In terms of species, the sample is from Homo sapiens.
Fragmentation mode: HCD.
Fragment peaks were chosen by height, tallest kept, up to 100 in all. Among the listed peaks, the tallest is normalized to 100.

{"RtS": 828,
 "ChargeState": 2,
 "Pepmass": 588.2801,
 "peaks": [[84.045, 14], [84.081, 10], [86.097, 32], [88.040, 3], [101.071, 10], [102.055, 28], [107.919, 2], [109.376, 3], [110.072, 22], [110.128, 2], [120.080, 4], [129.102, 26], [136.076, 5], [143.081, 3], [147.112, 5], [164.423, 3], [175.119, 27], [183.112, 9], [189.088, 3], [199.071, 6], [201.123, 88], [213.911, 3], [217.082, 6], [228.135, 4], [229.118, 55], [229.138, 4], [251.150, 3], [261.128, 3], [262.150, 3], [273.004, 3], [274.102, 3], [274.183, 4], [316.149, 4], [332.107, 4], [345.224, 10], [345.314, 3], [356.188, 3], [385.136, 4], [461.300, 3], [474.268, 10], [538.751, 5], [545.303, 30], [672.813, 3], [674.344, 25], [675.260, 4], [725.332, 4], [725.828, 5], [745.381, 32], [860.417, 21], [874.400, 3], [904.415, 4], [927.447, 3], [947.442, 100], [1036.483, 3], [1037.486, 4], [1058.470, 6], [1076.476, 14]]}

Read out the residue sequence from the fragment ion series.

For precursor m/z 588.2801 and charge 2+: neutral mass 1174.546 Da.

Reading from the C-terminal end, the y series starts at water plus a proton (19.018):
y1 175.119: +156.101 = R
y2 274.183: +99.064 = V
y3 345.224: +71.041 = A
y4 474.268: +129.044 = E
y5 545.303: +71.035 = A
y6 674.344: +129.041 = E
y7 745.381: +71.037 = A
y8 860.417: +115.036 = D
y9 947.442: +87.025 = S
y10 1076.476: +129.034 = E
Beyond the last y ion, up to the whole peptide (MH+): 99.08 = V

Start at 1.007 (a proton) and follow the b series from the N-terminus:
b2 229.118: +228.111 = a gap that may be D + L/I, or E + V, or M + P (this step gives no order)
b3 316.149: +87.031 = S

This spectrum was matched to VESDAEAEAVR, which has a computed mass of 1174.547 Da.

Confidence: 0.99
Assigned peaks:
y1 +R 175.119
y2 +V 274.183
y3 +A 345.224
y4 +E 474.268
y5 +A 545.303
y6 +E 674.344
y7 +A 745.381
y8 +D 860.417
y9 +S 947.442
y10 +E 1076.476
y10++ 538.751
b2 +VE 229.118
b3 +S 316.149
y10-H2O 1058.470
a2 201.123
int(ES-CO) 189.088
int(ES-H2O) 199.071
int(ES) 217.082
int(SDA) 274.102
int(ESD) 332.107
Imm-E-H2O 84.045
Imm-D 88.040
Imm-E 102.055